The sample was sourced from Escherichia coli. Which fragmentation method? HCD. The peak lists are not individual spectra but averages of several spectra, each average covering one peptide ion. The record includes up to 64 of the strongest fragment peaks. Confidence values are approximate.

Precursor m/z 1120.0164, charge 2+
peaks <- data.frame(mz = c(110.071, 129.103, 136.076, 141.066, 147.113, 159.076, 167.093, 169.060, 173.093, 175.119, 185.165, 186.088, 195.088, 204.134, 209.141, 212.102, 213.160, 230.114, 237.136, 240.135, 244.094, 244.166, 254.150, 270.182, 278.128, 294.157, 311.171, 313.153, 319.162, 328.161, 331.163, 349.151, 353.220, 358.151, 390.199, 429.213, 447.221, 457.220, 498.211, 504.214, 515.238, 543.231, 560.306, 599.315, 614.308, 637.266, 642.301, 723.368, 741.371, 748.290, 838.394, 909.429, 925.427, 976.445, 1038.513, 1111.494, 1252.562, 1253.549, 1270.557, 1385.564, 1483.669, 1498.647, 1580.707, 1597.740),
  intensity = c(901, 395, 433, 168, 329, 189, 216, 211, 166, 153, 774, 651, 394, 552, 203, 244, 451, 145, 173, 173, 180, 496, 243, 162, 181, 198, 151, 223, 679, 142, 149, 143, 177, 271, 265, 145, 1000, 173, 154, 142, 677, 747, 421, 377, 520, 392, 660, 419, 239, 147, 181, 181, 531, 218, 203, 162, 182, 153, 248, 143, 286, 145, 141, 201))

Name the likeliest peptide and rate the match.
* GQYGHVVIDMYPLEPGSNPK, carrying a potassium ion in place of a proton (+37.956 Da) at an undetermined site (0.99)

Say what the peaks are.
mz,ion
110.071,imm H
129.103,y1-H2O
136.076,imm Y
147.113,y1
169.060,b2-NH3
186.088,b2
244.166,y2
294.157,internal GHV
349.151,b3
358.151,internal YGH
457.220,internal YGHV
515.238,a5
543.231,b5
599.315,y6
614.308,a6
642.301,b6
741.371,b7
976.445,y9
1111.494,prec-NH3++
1270.557,y11
1580.707,y14-NH3
1597.740,y14

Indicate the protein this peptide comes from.
Elongation factor G (fusA, P0A6M8), residues 513 to 532.

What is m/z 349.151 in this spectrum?
The annotation at m/z 349.151 is b3, which stands for the first 3 residues (GQY), charge 1+.

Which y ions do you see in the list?
y1, y2, y6, y9, y11 and y14.